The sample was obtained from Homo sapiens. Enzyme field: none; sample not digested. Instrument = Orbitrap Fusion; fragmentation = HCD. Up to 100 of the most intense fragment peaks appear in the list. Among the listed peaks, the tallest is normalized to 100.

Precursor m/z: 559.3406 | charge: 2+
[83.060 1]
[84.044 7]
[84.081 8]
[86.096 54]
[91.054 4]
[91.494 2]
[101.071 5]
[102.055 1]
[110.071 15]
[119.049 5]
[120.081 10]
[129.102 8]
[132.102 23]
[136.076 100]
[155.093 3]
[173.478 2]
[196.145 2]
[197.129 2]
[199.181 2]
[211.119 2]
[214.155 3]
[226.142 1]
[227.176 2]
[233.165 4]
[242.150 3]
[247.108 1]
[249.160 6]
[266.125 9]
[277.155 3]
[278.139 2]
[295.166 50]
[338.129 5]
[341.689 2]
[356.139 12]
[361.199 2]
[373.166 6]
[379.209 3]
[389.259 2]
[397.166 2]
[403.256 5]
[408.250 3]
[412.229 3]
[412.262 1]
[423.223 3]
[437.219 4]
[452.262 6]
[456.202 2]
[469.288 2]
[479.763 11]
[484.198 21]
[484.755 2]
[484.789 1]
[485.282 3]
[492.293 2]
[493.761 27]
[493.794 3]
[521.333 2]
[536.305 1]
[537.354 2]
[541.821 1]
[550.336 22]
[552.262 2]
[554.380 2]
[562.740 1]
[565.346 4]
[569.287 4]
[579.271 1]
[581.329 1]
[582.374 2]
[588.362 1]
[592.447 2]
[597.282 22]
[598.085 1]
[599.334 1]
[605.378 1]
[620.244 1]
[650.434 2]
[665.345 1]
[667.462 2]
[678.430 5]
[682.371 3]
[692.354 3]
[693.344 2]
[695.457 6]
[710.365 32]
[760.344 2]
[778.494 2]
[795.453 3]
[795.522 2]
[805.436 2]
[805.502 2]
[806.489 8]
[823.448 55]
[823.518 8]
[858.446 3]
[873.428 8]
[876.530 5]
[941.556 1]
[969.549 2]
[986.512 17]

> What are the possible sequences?
- QLARILQYL | 0.95

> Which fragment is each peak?
mz,ion
132.10,y1
295.17,y2
423.22,y3
536.31,y4
876.53,y7
242.15,b2
469.29,b4
582.37,b5
695.46,b6
823.52,b7
412.26,b7++
493.79,b8++
277.16,y2-H2O
452.26,b4-NH3
226.14,b4-H2O++
565.35,b5-NH3
678.43,b6-NH3
806.49,b7-NH3
969.55,b8-NH3
484.79,b8-H2O++
485.28,b8-NH3++
101.07,a1
214.16,a2
554.38,a5
667.46,a6
795.52,a7
550.34,precursor-H2O++
199.18,internal IL-CO
227.18,internal IL
84.04,imm(Q-NH3)
86.10,imm(L/I)
136.08,imm(Y)

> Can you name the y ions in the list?
y1, y2, y3, y4 and y7.

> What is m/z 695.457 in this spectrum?
The identity of the m/z 695.457 peak is b6: the first 6 residues (QLARIL), charge 1+.

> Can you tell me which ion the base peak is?
Identity of m/z 136.076: imm(Y) - the immonium ion of tyrosine.

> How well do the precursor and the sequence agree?
Theoretical m/z = 559.3400, thus error = +1.0 ppm.